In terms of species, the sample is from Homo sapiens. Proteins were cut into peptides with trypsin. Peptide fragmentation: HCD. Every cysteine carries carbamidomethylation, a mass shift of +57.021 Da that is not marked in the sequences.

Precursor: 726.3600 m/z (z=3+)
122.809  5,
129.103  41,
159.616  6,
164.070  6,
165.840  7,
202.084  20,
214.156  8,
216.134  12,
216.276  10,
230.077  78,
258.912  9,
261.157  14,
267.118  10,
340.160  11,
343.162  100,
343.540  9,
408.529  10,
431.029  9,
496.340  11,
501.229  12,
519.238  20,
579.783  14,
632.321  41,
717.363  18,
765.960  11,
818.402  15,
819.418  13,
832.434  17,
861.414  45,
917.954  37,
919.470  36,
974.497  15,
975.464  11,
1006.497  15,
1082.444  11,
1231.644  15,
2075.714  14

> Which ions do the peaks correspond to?
- y2, 261.157
- y4, 519.238
- y5, 632.321
- y7, 832.434
- y8, 919.470
- y9, 1006.497
- y15(2+), 861.414
- y16(2+), 917.954
- y17(2+), 974.497
- b2, 230.077
- b3, 343.162
- y1-H2O, 129.103
- y4-H2O, 501.229
- a2, 202.084
- int SK, 216.134

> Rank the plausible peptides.
1) NDLISKEEQNSSSLLEENK (confident)